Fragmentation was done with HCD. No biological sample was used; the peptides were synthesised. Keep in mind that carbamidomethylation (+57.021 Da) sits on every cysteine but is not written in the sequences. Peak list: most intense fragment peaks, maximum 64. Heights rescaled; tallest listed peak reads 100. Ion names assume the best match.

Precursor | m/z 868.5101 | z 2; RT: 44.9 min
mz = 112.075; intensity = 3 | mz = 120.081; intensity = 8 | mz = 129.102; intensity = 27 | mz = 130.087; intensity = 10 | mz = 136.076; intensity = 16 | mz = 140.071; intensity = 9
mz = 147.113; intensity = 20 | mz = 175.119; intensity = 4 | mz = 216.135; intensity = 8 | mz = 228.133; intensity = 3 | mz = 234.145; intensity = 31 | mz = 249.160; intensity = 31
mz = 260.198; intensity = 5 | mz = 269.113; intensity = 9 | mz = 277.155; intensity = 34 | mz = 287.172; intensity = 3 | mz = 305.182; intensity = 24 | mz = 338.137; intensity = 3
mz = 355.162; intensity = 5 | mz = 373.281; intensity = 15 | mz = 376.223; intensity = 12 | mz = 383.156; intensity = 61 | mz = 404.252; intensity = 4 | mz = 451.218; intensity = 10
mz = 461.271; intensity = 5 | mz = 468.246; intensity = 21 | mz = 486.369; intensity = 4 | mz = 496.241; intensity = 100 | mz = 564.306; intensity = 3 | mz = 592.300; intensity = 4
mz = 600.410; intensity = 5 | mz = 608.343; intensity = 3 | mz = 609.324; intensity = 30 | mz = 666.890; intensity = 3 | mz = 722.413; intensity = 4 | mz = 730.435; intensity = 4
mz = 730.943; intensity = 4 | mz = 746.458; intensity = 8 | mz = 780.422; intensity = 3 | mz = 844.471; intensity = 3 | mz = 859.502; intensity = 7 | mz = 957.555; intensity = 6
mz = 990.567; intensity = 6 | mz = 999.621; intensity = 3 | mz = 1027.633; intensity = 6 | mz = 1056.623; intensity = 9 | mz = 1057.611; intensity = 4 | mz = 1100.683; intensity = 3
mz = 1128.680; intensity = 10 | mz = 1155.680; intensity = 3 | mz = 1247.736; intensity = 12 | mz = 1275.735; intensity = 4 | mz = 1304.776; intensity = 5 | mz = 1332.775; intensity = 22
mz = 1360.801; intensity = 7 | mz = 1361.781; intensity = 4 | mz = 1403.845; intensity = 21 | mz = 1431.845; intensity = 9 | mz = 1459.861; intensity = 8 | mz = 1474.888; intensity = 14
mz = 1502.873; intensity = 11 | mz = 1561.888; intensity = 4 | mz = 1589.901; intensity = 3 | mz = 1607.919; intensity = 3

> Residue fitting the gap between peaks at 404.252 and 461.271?
A gap of 57.019 fits glycine (G), residue mass 57.021.

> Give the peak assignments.
immonium F at 120.08; y1-H2O+ at 129.10; y1-NH3+ at 130.09; immonium Y at 136.08; y1+ at 147.11; y2-H2O+ at 216.14; int(GVA) at 228.13; y2+ at 234.15; a2+ at 249.16; b2+ at 277.16; y3-H2O+ at 287.17; y3+ at 305.18; b3+ at 376.22; y4+ at 404.25; y5+ at 461.27; y6+ at 608.34; b12++ at 666.89; y14++ at 730.44; y14++ isotope at 730.94; b6+ at 746.46; y8+ at 780.42; precursor-H2O++ at 859.50; y10+ at 990.57; b9+ at 1027.63; a10+ at 1100.68; b10+ at 1128.68; b11+ at 1275.74; a12+ at 1304.78; b12+ at 1332.78; y13+ at 1360.80; a13+ at 1403.85; b13+ at 1431.85; y14+ at 1459.86; a14+ at 1474.89; b14+ at 1502.87; b15+ at 1589.90

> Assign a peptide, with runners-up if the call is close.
{"YLVITRPLATFGVASK": "99%"}

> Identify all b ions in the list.
b2, b3, b6, b9, b10, b11, b12, b13, b14 and b15.

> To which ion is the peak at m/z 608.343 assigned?
The m/z 608.343 peak is y6+, meaning the last 6 residues (FGVASK), charge 1+.

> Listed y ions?
y1, y2, y3, y4, y5, y6, y8, y10, y13 and y14.

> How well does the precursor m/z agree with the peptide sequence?
The expected m/z is 868.5089, making the error +1.4 ppm.